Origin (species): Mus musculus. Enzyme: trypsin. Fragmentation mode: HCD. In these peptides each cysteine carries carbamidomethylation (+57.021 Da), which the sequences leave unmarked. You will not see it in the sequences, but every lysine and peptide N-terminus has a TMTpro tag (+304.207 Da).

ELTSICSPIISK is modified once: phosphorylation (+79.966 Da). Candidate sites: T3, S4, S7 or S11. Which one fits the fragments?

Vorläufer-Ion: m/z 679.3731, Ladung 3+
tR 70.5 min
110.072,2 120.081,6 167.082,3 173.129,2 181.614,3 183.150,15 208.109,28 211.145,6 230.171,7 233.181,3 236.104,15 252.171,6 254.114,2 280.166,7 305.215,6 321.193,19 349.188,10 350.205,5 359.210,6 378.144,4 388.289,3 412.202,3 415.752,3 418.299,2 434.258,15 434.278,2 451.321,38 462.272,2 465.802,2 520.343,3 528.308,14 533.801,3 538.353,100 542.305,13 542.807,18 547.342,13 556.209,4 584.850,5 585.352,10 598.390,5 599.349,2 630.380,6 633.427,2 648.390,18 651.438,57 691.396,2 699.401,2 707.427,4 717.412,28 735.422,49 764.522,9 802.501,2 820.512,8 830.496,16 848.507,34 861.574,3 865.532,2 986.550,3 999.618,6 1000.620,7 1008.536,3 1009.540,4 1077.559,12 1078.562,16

b4+ at 735.422, b5+ at 848.507 and b6+ at 1008.536: consistent with S7, not with S4. The evidence from b3+ at 648.390, b4+ at 735.422 and b5+ at 848.507 fits S7 and not T3. A modification at S7 accounts for y2+ at 538.353, y3+ at 651.438 and y4+ at 764.522, whereas one at S11 does not. The answer is S7, corresponding to ELTSICS[Phospho]PIISK.

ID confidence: 0.99
Peaks accounted for: 451.321 -> y1+ | 538.353 -> y2+ | 651.438 -> y3+ | 764.522 -> y4+ | 861.574 -> y5+ | 434.258 -> b1+ | 547.342 -> b2+ | 648.390 -> b3+ | 735.422 -> b4+ | 848.507 -> b5+ | 1008.536 -> b6+ | 520.343 -> y2-H2O+ | 633.427 -> y3-H2O+ | 465.802 -> y6-H3PO4++ | 630.380 -> b3-H2O+ | 717.412 -> b4-H2O+ | 830.496 -> b5-H2O+ | 1077.559 -> b7-H3PO4+ | 707.427 -> a4+ | 820.512 -> a5+ | 183.150 -> PI-CO internal | 211.145 -> PI internal | 378.144 -> S[Phospho]PI internal | 305.215 -> intact tag | 1009.540 -> b6+ 13C | 1078.562 -> b7-H3PO4+ 13C